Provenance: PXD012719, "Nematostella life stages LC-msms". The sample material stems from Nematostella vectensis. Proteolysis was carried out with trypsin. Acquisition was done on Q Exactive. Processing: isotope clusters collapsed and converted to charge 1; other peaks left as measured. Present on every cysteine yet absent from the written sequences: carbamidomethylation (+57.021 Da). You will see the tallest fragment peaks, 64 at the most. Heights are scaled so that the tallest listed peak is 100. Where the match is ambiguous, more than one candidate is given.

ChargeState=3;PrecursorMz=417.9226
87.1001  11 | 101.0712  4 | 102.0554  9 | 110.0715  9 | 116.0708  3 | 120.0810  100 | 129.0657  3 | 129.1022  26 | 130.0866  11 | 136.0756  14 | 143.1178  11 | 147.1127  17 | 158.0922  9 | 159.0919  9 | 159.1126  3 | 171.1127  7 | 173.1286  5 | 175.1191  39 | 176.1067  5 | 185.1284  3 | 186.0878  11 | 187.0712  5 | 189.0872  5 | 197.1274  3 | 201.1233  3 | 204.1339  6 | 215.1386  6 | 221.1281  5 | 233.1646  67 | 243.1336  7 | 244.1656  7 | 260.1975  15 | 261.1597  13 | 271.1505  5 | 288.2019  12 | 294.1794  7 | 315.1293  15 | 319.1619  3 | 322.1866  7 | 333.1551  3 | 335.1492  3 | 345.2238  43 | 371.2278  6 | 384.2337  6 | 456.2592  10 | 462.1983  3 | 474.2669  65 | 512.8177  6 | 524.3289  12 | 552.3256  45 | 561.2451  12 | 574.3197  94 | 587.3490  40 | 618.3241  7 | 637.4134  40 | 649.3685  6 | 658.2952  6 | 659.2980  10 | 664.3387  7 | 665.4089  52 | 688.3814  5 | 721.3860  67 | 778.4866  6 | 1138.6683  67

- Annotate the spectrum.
  175.1191 y_1+ +R; 288.2019 y_2+ +L; 345.2238 y_3+ +G; 474.2669 y_4+ +E; 587.3490 y_5+ +I; 294.1794 y_5++; 512.8177 y_9++; 1138.6683 y_10+ +N; 384.2337 b_3+ +INR; 552.3256 b_5+ +PA; 665.4089 b_6+ +I; 778.4866 b_7+ +I; 158.0922 y_1-NH3+; 456.2592 y_4-H2O+; 524.3289 a_5+; 637.4134 a_6+; 102.0554 imm(E)

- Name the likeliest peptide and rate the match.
  INRPAIIEGLR (0.99)

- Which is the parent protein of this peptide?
  Geranylgeranyl transferase type-1 subunit beta (NEMVEDRAFT_v1g175257, A7SXB0), residues 140 to 150.

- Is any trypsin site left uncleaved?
  There are none.

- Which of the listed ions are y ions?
  y1, y2, y3, y4, y5, y9 and y10.